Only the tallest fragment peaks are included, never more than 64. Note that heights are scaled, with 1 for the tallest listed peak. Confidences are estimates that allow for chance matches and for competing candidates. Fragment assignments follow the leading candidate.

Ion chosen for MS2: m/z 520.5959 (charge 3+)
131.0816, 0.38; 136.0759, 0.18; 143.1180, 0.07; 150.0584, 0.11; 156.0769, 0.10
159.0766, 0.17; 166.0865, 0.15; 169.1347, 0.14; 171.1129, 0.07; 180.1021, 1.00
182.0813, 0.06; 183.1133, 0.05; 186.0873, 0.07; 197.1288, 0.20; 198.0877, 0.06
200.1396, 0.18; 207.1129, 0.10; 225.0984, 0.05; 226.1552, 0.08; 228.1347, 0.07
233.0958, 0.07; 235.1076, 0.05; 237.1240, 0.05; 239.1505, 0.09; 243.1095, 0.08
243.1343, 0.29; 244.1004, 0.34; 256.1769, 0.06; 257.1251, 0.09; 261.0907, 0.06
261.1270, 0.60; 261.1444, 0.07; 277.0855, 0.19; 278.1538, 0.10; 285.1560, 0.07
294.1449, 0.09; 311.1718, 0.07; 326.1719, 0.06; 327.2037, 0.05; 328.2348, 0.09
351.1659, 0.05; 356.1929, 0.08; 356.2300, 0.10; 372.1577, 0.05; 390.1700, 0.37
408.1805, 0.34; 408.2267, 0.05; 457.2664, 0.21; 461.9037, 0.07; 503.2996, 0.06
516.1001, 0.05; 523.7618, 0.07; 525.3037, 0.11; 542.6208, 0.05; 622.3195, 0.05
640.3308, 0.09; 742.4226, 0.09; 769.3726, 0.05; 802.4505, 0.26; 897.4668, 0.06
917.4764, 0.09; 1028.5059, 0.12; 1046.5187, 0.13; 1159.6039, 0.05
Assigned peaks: 131.0816 = a2+, 150.0584 = y1+, 159.0766 = b2+, 261.1270 = y2-NH3+, 278.1538 = y2+, 356.1929 = int(QNI), 390.1700 = y3-NH3+, 523.7618 = y9++, 802.4505 = y7+, 917.4764 = y8+, 1028.5059 = y9-H2O+, 1046.5187 = y9+, 1159.6039 = y10+
Best hit: SAQNIEDGPKIEKM
Estimated probability: 99%
Alternative assignments: none close
Mass error: -0.2 ppm
Share of listed intensity explained: 30%
Backbone bonds with an ion: 7 of 13
Organism: Caenorhabditis elegans
Observed mass: 1558.766 Da
Termini: one end was not made by the enzyme
Residues whose order the peaks leave open: S1-A2, Q3-N4, G8-E12

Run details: The sample analysed here came from Caenorhabditis elegans. The sample: strain: syp-4::ha(ie29); gfp::cosa-1(meIs8); genotype: HA-tagged SYP-4, GFP-tagged COSA-1; material: meiotic nuclei from germline; time: young adult (48 hours after L1); medium: peptone-enriched nematode growth medium with E. coli OP50; treatment: bait: anti-HA antibody (SYP-4::HA); extract: anti-HA immunoprecipitation, in-gel digestion. Digestion: chymotrypsin.